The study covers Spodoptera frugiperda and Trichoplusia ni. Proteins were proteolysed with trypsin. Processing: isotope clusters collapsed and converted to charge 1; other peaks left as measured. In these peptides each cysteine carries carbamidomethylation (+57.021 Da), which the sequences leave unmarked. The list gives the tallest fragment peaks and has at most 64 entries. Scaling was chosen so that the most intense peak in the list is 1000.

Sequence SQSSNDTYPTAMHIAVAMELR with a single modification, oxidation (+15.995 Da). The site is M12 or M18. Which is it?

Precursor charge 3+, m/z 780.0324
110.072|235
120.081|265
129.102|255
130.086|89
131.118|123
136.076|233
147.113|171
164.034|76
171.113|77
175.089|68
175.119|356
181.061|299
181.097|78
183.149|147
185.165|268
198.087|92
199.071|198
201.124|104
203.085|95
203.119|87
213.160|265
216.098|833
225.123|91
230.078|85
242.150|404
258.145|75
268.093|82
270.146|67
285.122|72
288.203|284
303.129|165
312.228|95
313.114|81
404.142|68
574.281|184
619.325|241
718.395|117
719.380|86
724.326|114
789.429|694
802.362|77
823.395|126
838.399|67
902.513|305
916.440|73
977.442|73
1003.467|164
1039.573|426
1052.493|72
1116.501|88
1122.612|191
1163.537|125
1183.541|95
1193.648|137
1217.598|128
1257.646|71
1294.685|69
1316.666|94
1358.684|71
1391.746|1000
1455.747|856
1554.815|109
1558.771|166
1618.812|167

Localized to M12: SQSSNDTYPTAM[+15.9949]HIAVAMELR. y7 at 789.429, y8 at 902.513 and y9 at 1039.573: consistent with M12, not with M18.

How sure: 0.99
Assignments: {"y1": 175.119, "y2": 288.203, "y5": 619.325, "y6": 718.395, "y7": 789.429, "y8": 902.513, "y9": 1039.573, "y11": 1257.646, "y12": 1358.684, "y13": 1455.747, "y14": 1618.812, "b2": 216.098, "b3": 303.129, "y10-CH4SO": 1122.612, "y11-CH4SO": 1193.648, "y13-CH4SO": 1391.746, "y14-CH4SO": 1554.815, "b2-H2O": 198.087, "b2-NH3": 199.071, "b3-H2O": 285.122, "internal AV": 171.113, "internal AM-CO": 175.089, "internal AM": 203.085, "internal ND": 230.078, "internal AVA": 242.150, "internal PTA": 270.146, "internal SSND": 404.142, "Imm-H": 110.072, "Imm-Y": 136.076}